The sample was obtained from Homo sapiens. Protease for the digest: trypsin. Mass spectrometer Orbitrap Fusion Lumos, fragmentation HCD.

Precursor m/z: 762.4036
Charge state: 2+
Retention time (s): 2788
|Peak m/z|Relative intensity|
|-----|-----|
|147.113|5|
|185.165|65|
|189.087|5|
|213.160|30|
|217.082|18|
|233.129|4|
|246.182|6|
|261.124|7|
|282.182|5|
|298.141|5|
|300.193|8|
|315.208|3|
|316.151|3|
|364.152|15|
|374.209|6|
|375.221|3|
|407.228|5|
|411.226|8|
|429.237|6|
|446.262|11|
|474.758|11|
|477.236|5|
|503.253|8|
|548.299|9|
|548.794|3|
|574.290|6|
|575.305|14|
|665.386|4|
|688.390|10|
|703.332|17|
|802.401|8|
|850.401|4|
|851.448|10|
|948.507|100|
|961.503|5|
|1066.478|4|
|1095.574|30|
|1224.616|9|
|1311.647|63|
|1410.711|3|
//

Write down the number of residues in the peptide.
13 residues in total.

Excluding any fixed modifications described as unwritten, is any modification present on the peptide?
Nope.

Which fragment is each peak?
- y8, 948.507
- a2, 185.165
- y11, 1311.647
- y9, 1095.574
- b2, 213.160
- int. SE, 217.082
- int. PYIEAE, 703.332
- int. SEF, 364.152
- y5, 575.305
- y4, 446.262
- y8²⁺, 474.758
- y7, 851.448
- y6, 688.390
- y10, 1224.616
- b3, 300.193
- b4-H2O, 411.226
- int. PYIE, 503.253
- int. PY, 261.124
- int. PYIEA, 574.290
- b4, 429.237
- int. PYI, 374.209
- y2, 246.182
- b3-H2O, 282.182
- int. YIEA, 477.236
- int. VSE-H2O, 298.141
- y1, 147.113
- int. SE-CO, 189.087
- int. PY-CO, 233.129
- y3, 375.221
- y12, 1410.711
- int. VSE, 316.151

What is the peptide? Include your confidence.
LVSEFPYIEAEVK
Chance of being right: 99%